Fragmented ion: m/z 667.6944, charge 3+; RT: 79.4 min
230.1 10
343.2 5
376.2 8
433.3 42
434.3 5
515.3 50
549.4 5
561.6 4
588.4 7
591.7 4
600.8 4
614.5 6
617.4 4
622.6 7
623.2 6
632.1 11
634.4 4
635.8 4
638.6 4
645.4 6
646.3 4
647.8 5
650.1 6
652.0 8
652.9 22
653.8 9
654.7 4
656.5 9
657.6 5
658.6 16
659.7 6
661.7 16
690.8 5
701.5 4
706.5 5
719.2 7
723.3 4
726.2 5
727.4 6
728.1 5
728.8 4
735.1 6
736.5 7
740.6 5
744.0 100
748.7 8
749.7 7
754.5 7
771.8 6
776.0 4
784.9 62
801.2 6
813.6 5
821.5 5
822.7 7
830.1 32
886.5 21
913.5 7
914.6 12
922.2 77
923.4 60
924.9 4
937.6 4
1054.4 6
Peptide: [+229.1629]-IGDFGLATALENDGK[+229.1629] + a sodium ion in place of a proton (+21.982 Da) (site open) 90%
Protein: Interferon-induced, double-stranded RNA-activated protein kinase (Eif2ak2, Q03963)
Residues: 392-406
Fragment matches: b1 343.2, y1 376.2, y2 433.3, y2 iso1 434.3, b3 515.3, y12(2+) 744.0, b13(2+) 784.9, y14(2+) 830.1

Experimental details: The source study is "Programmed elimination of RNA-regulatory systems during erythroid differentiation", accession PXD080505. Organisms in this study: Homo sapiens and Mus musculus. Conditions of this sample: material: sorted blood reticulocytes; method: TMT multiplexed, SPS-MS3 with FAIMS; fraction: BPRP fraction 08. The proteins underwent trypsin digestion. Fragmentation = CID. Expect fragment mass errors of up to 0.5 m/z.